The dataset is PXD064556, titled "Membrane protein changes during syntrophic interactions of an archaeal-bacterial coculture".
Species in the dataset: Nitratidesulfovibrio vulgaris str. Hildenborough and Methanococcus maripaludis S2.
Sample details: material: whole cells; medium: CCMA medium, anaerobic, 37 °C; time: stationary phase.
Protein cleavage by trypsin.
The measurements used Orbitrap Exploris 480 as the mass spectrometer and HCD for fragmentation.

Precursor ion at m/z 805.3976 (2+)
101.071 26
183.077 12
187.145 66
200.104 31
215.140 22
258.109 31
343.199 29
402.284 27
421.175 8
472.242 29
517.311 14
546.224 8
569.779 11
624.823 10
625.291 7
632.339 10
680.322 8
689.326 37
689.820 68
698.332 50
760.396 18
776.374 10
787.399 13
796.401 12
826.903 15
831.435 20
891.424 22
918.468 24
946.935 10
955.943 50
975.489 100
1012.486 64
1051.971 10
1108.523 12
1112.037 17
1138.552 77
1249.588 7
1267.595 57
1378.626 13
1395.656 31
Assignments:
mz,ion
402.284,y3 +VRK
517.311,y4 +D
632.339,y5 +D
760.396,y6 +Q
831.435,y7 +A
918.468,y8 +S
975.489,y9 +G
1138.552,y10 +Y
569.779,y10²⁺
1267.595,y11 +E
1395.656,y12 +Q
698.332,y12²⁺
215.140,b2 +TI
343.199,b3 +Q
472.242,b4 +E
1249.588,y11-H2O
625.291,y11-H2O²⁺
1378.626,y12-NH3
689.326,y12-H2O²⁺
689.820,y12-NH3²⁺
187.145,a2
200.104,internal AQ
258.109,internal QE
421.175,internal QEY
101.071,imm(Q)
Top candidate: TIQEYGSAQDDVRK
Confidence in the match: secure, 99%
Alternative assignments: none in contention
PTMs: none
Calculated monoisotopic mass: 1608.7744 Da
Matched intensity: 75%
Bond coverage: 10 of 13
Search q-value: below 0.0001
From protein: GTP cyclohydrolase III (gch3, Q6M066)
Neutral mass: 1608.781 Da